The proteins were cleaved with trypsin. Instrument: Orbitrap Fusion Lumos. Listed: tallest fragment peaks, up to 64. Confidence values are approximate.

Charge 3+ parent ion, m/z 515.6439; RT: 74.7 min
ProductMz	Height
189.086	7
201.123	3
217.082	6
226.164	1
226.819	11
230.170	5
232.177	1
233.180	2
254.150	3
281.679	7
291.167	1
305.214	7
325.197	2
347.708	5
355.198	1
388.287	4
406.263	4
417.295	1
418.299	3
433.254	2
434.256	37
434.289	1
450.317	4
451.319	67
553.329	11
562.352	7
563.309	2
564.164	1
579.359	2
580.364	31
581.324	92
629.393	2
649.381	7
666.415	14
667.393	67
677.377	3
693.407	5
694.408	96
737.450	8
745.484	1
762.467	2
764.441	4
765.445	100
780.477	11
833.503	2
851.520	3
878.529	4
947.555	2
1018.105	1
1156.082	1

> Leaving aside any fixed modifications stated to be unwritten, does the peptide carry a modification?
Yes; a TMTpro tag on the N-terminus and a TMTpro tag on K8.

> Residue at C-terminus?
Lysine, i.e. K.

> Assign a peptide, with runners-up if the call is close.
- (tmtpro)-EFLALSEK(tmtpro) (confidence 0.99)

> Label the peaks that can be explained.
189.086 internal SE-28 | 201.123 internal LS | 217.082 internal SE | 226.164 y1^2+ | 281.679 y2-18^2+ | 305.214 whole tag | 325.197 y3-18^2+ | 406.263 a1 | 434.256 b1 | 434.289 y1-17 | 451.319 y1 | 553.329 a2 | 562.352 y2-18 | 563.309 b2-18 | 580.364 y2 | 581.324 b2 | 649.381 y3-18 | 666.415 a3 | 667.393 y3 | 694.408 b3 | 737.450 a4 | 762.467 y4-18 | 765.445 b4 | 780.477 y4 | 833.503 y5-18 | 851.520 y5 | 878.529 b5 | 947.555 b6-18

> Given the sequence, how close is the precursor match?
We calculate m/z 515.6442, so the error is -0.5 ppm.

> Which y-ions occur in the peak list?
y1, y2, y3, y4 and y5.

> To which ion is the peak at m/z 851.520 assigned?
The identity of the m/z 851.520 peak is y5: the last 5 residues (ALSEK), charge 1+.

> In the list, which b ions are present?
b1, b2, b3, b4 and b5.